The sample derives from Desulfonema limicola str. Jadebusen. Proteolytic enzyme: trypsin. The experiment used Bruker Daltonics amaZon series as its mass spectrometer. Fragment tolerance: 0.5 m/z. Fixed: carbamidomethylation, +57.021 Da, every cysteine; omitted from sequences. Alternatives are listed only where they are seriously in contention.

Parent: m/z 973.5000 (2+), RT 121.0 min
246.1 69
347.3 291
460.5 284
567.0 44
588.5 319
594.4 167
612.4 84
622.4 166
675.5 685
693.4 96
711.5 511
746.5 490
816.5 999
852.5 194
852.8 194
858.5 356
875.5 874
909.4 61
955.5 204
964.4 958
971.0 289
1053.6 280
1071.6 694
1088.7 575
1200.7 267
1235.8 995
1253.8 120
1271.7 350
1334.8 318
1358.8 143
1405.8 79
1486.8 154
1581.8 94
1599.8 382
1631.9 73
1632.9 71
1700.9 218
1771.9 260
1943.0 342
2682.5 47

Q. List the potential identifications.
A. AGDAPEAVFNVEASQITAR
Confidence in the match: 99%

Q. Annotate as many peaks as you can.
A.
246.1,y2+
347.3,y3+
460.5,y4+
588.5,y5+
675.5,y6+
746.5,y7+
875.5,y8+
1088.7,y10+
1235.8,y11+
1334.8,y12+
1405.8,y13+
1631.9,y15+
816.5,y15++
909.4,y17++
612.4,b7+
711.5,b8+
858.5,b9+
1071.6,b11+
1200.7,b12+
1271.7,b13+
1358.8,b14+
1486.8,b15+
1599.8,b16+
1700.9,b17+
1771.9,b18+
594.4,b7-H2O+
693.4,b8-H2O+
955.5,b10-NH3+
1053.6,b11-H2O+
1253.8,b13-H2O+
1581.8,b16-H2O+
964.4,prec-H2O++
1632.9,y15+ 13C

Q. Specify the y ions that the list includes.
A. y2, y3, y4, y5, y6, y7, y8, y10, y11, y12, y13, y15 and y17.